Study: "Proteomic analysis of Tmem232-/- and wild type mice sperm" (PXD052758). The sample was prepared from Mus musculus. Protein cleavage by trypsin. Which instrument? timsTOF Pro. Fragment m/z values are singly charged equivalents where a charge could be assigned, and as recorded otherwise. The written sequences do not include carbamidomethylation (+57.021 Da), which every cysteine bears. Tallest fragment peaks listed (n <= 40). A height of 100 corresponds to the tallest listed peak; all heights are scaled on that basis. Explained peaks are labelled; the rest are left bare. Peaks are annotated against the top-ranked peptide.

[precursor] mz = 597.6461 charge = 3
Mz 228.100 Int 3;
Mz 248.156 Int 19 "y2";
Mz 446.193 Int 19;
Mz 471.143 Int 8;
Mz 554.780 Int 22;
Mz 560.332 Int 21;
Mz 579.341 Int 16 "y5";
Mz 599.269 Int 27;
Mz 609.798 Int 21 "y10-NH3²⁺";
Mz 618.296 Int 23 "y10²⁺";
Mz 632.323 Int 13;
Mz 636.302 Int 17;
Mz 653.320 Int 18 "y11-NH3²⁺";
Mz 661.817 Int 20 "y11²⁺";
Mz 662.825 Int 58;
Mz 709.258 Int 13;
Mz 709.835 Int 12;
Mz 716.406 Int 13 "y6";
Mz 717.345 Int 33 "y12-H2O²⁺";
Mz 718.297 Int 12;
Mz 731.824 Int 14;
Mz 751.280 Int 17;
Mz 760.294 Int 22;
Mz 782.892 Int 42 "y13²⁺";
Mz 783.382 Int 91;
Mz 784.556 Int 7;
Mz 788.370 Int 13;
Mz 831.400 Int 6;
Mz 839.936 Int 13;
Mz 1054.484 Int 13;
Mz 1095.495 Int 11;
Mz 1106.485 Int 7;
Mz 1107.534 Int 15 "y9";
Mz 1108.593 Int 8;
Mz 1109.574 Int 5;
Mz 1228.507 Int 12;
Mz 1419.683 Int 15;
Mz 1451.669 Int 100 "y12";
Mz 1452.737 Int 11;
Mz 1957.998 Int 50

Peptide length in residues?
The peptide is 15 residues long.

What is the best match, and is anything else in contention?
- LLLESQEFDHFLATK | 0.99

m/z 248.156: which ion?
Peak at m/z 248.156, assigned y2: the last 2 residues (TK), charge 1+.